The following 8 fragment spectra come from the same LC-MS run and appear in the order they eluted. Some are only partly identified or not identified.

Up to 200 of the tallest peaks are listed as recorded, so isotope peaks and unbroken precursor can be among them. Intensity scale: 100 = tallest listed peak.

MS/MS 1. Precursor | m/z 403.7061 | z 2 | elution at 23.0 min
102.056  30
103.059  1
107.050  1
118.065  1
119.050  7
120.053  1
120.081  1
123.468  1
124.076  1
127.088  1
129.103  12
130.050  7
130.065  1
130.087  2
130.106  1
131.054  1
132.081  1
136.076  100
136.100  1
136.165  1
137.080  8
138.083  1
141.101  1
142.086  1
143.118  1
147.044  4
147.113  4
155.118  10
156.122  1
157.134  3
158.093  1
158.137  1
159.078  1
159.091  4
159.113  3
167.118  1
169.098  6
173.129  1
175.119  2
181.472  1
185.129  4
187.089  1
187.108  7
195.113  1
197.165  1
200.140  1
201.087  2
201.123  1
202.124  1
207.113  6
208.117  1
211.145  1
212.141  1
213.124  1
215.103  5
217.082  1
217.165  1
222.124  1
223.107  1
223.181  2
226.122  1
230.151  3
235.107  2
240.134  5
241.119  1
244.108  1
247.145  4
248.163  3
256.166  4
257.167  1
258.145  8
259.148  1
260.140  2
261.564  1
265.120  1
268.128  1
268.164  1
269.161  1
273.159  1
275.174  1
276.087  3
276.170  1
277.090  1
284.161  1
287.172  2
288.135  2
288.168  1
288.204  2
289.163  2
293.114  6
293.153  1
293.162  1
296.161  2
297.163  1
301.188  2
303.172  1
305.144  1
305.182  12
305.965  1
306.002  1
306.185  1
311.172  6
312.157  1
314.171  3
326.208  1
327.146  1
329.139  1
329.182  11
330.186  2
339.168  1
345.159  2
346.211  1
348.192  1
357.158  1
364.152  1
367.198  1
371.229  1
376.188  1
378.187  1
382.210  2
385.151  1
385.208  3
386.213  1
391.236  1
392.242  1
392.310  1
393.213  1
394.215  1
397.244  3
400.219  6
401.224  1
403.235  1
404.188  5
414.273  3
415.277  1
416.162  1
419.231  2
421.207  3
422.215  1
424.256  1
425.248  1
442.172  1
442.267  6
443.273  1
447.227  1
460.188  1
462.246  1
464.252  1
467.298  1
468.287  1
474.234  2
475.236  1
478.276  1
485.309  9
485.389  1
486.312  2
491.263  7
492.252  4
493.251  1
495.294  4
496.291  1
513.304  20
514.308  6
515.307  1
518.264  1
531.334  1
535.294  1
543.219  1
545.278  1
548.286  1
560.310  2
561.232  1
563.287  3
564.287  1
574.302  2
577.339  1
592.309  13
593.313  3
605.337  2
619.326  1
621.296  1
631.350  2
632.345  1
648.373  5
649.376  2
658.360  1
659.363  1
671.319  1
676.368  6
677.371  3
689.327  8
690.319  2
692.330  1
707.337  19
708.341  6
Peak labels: 147.11 y(1) +K | 248.16 y(2) +T | 305.18 y(3) +G | 491.26 y(4) +W | 592.31 y(5) +T | 707.34 y(6) +D | 215.10 b(2) +VD | 129.10 y(1)-H2O | 130.09 y(1)-NH3 | 230.15 y(2)-H2O | 287.17 y(3)-H2O | 474.23 y(4)-NH3 | 574.30 y(5)-H2O | 689.33 y(6)-H2O | 187.11 a(2) | 327.15 internal-TWG-H2O | 345.16 internal-TWG | 159.09 W immonium | 306.19 y(3) isotope | 475.24 y(4)-NH3 isotope | 593.31 y(5) isotope | 708.34 y(6) isotope
Proposed sequence: VDTWGTK
P(correct): 98%
Formula: C36H55N9O12; Source protein: Small ribosomal subunit protein bS6 (rpsF, Q181R5); Order not fixed by the main ion series: none

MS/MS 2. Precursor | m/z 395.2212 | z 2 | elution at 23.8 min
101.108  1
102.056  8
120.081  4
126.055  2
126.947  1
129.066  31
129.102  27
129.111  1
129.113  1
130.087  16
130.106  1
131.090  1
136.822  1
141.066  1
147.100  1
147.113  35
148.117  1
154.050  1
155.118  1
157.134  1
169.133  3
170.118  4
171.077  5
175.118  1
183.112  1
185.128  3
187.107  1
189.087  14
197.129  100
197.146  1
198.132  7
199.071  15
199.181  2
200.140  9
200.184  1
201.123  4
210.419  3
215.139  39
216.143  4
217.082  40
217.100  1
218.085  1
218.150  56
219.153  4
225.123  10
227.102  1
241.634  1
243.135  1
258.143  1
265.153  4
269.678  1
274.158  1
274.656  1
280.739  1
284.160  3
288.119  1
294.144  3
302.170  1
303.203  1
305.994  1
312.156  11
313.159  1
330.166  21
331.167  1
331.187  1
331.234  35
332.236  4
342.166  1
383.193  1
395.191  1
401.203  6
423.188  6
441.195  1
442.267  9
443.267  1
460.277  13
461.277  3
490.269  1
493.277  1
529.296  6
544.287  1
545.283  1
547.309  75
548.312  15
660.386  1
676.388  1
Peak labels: 147.11 y(1) +K | 218.15 y(2) +A | 331.23 y(3) +I | 460.28 y(4) +E | 547.31 y(5) +S | 274.16 y(5)^2+ | 243.14 b(2) +EI | 330.17 b(3) +S | 129.10 y(1)-H2O | 130.09 y(1)-NH3 | 200.14 y(2)-H2O | 201.12 y(2)-NH3 | 442.27 y(4)-H2O | 529.30 y(5)-H2O | 265.15 y(5)-H2O^2+ | 225.12 b(2)-H2O | 312.16 b(3)-H2O | 441.20 b(4)-H2O | 102.06 a(1) | 215.14 a(2) | 302.17 a(3) | 157.13 internal-IA-CO | 185.13 internal-IA | 189.09 internal-SE-CO | 199.07 internal-SE-H2O | 217.08 internal-SE | 401.20 internal-SEIA | 101.11 K immonium | 131.09 y(1)-NH3 isotope | 148.12 y(1) isotope | 216.14 a(2) isotope | 218.09 internal-SE isotope | 219.15 y(2) isotope | 313.16 b(3)-H2O isotope | 331.17 b(3) isotope | 332.24 y(3) isotope | 443.27 y(4)-H2O isotope | 461.28 y(4) isotope | 548.31 y(5) isotope
Proposed sequence: EISEIAK
P(correct): 98%
Formula: C34H60N8O13; Source protein: Cysteine desulfurase IscS (iscS2, Q18BE4); Order not fixed by the main ion series: E1-I2

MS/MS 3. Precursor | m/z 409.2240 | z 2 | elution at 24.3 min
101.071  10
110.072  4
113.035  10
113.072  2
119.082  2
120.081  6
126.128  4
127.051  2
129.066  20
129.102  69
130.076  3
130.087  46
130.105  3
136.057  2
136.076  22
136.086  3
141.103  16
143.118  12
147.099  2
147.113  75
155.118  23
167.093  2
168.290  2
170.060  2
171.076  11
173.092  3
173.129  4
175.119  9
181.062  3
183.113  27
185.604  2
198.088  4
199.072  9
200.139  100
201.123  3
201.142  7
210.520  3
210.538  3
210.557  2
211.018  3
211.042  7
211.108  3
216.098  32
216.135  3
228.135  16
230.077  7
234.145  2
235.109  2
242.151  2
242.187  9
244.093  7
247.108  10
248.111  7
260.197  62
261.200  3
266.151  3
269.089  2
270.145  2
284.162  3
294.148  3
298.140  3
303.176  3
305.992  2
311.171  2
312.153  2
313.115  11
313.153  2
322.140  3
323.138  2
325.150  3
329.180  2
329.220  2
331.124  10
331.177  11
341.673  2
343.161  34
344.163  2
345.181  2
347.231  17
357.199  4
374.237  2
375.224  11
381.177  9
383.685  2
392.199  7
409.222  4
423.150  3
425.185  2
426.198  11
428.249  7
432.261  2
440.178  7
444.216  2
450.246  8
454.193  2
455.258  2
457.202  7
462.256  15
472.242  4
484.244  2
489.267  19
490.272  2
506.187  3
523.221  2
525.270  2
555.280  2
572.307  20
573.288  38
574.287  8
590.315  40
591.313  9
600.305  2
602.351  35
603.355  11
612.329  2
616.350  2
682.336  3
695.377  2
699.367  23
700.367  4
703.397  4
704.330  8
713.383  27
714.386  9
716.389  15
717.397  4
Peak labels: 147.11 y(1) +K | 260.20 y(2) +I | 375.22 y(3) +D | 489.27 y(4) +N | 602.35 y(5) +L | 716.39 y(6) +N | 216.10 b(2) +TN | 329.18 b(3) +L | 129.10 y(1)-H2O | 130.09 y(1)-NH3 | 242.19 y(2)-H2O | 472.24 y(4)-NH3 | 699.37 y(6)-NH3 | 198.09 b(2)-H2O | 199.07 b(2)-NH3 | 311.17 b(3)-H2O | 312.15 b(3)-NH3 | 426.20 b(4)-NH3 | 409.22 parent^2+ | 343.16 internal-LND | 457.20 internal-NLND | 130.11 y(1)-H2O isotope | 261.20 y(2) isotope | 344.16 internal-LND isotope | 490.27 y(4) isotope | 603.36 y(5) isotope | 700.37 y(6)-NH3 isotope | 717.40 y(6) isotope
Proposed sequence: TNLNDIK
P(correct): 95%
Formula: C34H60N10O13; Source protein: Lipoprotein (CD630_12320, Q18B93); Order not fixed by the main ion series: none

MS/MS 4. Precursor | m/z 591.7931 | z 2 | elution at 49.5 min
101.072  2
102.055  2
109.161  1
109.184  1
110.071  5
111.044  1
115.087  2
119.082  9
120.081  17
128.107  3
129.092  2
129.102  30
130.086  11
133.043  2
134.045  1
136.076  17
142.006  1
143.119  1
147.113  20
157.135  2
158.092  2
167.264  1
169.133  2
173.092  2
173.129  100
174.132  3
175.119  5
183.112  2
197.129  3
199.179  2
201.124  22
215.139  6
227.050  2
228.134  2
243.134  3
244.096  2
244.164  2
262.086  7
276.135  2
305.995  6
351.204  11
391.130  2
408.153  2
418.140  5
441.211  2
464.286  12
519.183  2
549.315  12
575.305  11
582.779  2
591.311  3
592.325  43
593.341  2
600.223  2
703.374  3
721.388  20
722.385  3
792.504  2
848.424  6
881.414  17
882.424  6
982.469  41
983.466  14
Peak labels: 147.11 y(1) +K | 351.20 y(3) +GF | 464.29 y(4) +L | 721.39 y(6) +EQ | 881.41 y(7) +C(cam) | 441.21 y(7)^2+ | 982.47 y(8) +T | 201.12 b(2) +SI | 129.10 y(1)-H2O | 130.09 y(1)-NH3 | 703.37 y(6)-H2O | 183.11 b(2)-H2O | 173.13 a(2) | 197.13 internal-IT-H2O | 215.14 internal-IT | 262.09 internal-TC(cam) | 391.13 internal-TC(cam)E | 418.14 internal-C(cam)EQ | 101.07 Q immonium | 102.06 E immonium | 120.08 F immonium | 133.04 C(cam) immonium | 174.13 a(2) isotope | 882.42 y(7) isotope | 983.47 y(8) isotope
Proposed sequence: SITC(cam)EQLGFK
P(correct): 90%
Formula: C51H83N13O17S; Source protein: Argininosuccinate lyase (argH, Q182I5); Order not fixed by the main ion series: S1-I2, E5-Q6, G8-F9

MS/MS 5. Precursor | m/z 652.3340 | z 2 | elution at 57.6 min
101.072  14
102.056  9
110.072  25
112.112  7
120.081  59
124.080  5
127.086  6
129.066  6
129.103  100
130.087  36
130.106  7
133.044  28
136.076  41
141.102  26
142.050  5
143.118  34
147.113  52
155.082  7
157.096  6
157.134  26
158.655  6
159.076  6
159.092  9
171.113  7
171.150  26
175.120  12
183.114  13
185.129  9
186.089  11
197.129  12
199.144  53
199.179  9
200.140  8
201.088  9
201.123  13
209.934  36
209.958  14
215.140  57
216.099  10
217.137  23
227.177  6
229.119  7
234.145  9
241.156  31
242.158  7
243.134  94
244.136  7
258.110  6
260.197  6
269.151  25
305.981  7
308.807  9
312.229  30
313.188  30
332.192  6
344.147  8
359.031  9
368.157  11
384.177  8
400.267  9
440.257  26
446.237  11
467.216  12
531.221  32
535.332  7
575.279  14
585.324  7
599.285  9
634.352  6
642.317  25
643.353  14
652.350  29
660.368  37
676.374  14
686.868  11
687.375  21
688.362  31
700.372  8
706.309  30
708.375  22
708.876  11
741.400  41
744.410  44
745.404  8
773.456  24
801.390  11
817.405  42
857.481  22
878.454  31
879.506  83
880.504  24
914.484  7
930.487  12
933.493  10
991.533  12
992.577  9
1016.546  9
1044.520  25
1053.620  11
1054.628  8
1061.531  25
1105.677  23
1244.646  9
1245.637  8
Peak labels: 147.11 y(1) +K | 332.19 y(3) +NA | 446.24 y(4) +N | 575.28 y(5) +E | 688.36 y(6) +I | 817.41 y(7) +E | 930.49 y(8) +L | 1061.53 y(9) +M | 243.13 b(2) +IE | 129.10 y(1)-H2O | 130.09 y(1)-NH3 | 200.14 y(2)-H2O | 201.12 y(2)-NH3 | 215.14 a(2) | 102.06 E immonium | 130.11 y(1)-H2O isotope | 244.14 b(2) isotope
Proposed sequence: IEMLEIENNAK
P(correct): 99%
Formula: C55H94N14O20S; Source protein: Glutamine--tRNA ligase (glnS, Q188C8); Order not fixed by the main ion series: I1-E2, N9-A10

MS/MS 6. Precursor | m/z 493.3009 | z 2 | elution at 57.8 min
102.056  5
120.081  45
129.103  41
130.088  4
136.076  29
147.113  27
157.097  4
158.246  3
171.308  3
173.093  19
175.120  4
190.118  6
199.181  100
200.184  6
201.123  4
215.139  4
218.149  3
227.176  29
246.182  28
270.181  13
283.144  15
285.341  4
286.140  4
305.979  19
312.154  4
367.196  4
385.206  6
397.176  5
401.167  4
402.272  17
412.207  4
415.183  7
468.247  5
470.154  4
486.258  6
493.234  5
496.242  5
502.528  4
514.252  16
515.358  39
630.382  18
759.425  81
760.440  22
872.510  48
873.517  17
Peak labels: 147.11 y(1) +K | 246.18 y(2) +V | 402.27 y(4) +GV | 515.36 y(5) +I | 630.38 y(6) +D | 759.43 y(7) +E | 872.51 y(8) +L | 227.18 b(2) +IL | 129.10 y(1)-H2O | 130.09 y(1)-NH3 | 199.18 a(2) | 157.10 internal-GV | 270.18 internal-IGV | 286.14 internal-DIG | 385.21 internal-DIGV | 415.18 internal-EDIG | 102.06 E immonium | 200.18 a(2) isotope | 873.52 y(8) isotope
Proposed sequence: ILEDIGVVK
P(correct): 99%
Formula: C45H80N10O14; Source protein: Transcriptional regulator, GntR family (CD630_13830, Q18BQ4); Order not fixed by the main ion series: G6-V7

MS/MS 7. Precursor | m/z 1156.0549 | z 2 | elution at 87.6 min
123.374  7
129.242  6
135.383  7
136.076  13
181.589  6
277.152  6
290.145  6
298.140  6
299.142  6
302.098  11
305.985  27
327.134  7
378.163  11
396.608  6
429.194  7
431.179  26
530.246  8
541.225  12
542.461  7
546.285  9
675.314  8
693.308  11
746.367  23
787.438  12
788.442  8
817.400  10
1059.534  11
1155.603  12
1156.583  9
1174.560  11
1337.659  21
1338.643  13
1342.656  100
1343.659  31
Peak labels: no assignments
Proposed sequence: no confident match

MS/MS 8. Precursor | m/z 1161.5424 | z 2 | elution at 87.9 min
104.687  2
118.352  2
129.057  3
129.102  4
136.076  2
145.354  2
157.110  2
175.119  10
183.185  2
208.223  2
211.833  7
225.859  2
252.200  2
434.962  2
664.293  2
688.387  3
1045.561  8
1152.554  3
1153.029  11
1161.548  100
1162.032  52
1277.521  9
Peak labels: 175.12 y(1) +R | 688.39 y(6) | 1045.56 y(9) +EVE | 1277.52 b(10) | 157.11 y(1)-H2O | 1152.55 parent-H2O^2+ | 1153.03 parent-NH3^2+ | 136.08 Y immonium
Proposed sequence: RYYGGC(cam)EYIDEVETLAIDR
P(correct): 60%
Runners-up: anything else (40%)

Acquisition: Source species: Clostridioides difficile 630. The study characterises CotL, a spore coat protein of Clostridioides difficile needed for assembly of the spore coat and exosporium. Shotgun proteomics of purified spores was used to identify spore proteins. Only one run, from strain 630 spores, is deposited here. Sample conditions: strain: 630; material: spores; extract: total spore proteins, urea 8 M. Protease used: trypsin. Which instrument and fragmentation? Q Exactive HF and HCD.